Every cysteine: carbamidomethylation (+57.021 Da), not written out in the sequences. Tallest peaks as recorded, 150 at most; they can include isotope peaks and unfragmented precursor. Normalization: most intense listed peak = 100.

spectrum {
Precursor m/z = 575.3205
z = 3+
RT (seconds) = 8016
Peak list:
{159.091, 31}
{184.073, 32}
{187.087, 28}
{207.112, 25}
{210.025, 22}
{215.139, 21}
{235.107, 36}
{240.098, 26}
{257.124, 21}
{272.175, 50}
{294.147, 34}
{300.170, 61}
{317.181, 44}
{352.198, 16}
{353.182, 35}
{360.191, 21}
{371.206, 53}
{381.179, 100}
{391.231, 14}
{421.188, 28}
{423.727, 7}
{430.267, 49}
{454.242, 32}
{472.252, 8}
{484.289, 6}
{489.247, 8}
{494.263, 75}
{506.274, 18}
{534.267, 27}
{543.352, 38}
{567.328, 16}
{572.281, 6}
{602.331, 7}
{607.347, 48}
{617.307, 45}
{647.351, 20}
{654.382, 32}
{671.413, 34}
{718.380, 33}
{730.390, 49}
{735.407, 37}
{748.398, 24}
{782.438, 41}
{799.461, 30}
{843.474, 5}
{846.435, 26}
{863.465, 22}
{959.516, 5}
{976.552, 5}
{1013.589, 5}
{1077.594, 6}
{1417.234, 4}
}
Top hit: LWAYLTIQQLLSM(ox)K
ID confidence: 99%
Elemental formula: C81H130N18O21S; Theoretical neutral mass: 1722.9379 Da; Share of listed intensity explained: 70%; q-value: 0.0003; Protein match: Inter-alpha-trypsin inhibitor heavy chain H3 (LOC106565822, A0A1S3LD30); Location: 567-580; Organism: Salmo salar
Peak assignments: 294.147 = y2; 381.179 = y3; 494.263 = y4; 607.347 = y5; 735.407 = y6; 863.465 = y7; 976.552 = y8; 1077.594 = y9; 300.170 = b2; 371.206 = b3; 534.267 = b4; 647.351 = b5; 748.398 = b6; 317.181 = y3-64; 430.267 = y4-64; 543.352 = y5-64; 718.380 = y6-17; 799.461 = y7-64; 846.435 = y7-17; 959.516 = y8-17; 730.390 = b6-18; 843.474 = b7-18; 272.175 = a2; 506.274 = a4; 207.112 = AY-28 internal; 215.139 = LT internal; 235.107 = AY internal; 257.124 = QQ internal; 421.188 = WAY internal; 159.091 = immonium W

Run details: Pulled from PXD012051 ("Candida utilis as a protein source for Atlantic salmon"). Material from Salmo salar was analysed. Recorded for this sample: material: blood plasma. Digestion enzyme: trypsin. Run on Q Exactive.